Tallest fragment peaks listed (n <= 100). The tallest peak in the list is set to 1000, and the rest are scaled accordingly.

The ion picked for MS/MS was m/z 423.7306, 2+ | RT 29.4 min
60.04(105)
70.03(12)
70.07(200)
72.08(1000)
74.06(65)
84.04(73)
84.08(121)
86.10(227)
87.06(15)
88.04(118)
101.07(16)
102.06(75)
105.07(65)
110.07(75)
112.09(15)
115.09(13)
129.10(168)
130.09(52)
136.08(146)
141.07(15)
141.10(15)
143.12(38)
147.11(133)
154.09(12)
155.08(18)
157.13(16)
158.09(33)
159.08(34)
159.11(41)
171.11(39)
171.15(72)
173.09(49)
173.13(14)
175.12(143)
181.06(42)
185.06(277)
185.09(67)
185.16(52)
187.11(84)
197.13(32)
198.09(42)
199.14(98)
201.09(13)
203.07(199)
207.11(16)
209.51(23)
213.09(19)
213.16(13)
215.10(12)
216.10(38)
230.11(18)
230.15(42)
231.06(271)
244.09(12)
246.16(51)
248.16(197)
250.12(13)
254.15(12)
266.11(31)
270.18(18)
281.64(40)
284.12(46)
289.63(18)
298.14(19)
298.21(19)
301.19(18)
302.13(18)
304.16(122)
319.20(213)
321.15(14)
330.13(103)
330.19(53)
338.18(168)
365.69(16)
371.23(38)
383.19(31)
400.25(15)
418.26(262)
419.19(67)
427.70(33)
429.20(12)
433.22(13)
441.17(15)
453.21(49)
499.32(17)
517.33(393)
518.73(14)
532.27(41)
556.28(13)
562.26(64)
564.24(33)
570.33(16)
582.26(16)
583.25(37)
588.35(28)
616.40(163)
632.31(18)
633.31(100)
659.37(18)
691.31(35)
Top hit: DDVVVATK
Chance of being right: 99%
Not ruled out: nothing close
Modifications: none | Molecular formula: C36H63N9O14 | Calculated mass: 845.4494 Da | Mass error: -3.3 ppm | Explained intensity: 55% | Bonds covered: 6 of 7 | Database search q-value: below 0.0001 | Source protein: Aldo/keto reductase (RAM_46730, A0A9R0P7Y6) | Location: 72-79 | Observed mass: 845.447 Da | Stretches of unproven order: none
What each peak is: y1 +K (147.11), y2 +T (248.16), y3 +A (319.20), y4 +V (418.26), y5 +V (517.33), y6 +V (616.40), b2 +DD (231.06), b3 +V (330.13), b4 +V (429.20), y1-H2O (129.10), y1-NH3 (130.09), y2-H2O (230.15), y3-H2O (301.19), y4-H2O (400.25), y5-H2O (499.32), a1 (88.04), a2 (203.07), a3 (302.13), int. VA-CO (143.12), int. AT-H2O (155.08), int. VA (171.11), int. VV-CO (171.15), int. AT (173.09), int. DV-CO (187.11), int. VV (199.14), int. DV (215.10), int. VVA (270.18), int. VVV (298.21), int. VVAT (371.23), immonium V (72.08), immonium T (74.06), immonium K-NH3 (84.08)

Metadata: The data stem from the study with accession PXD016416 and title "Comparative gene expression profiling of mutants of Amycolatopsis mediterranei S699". Species: Amycolatopsis mediterranei S699. Recorded for this sample: material: cells. Proteins were subjected to digestion with trypsin. The instrument was Q Exactive.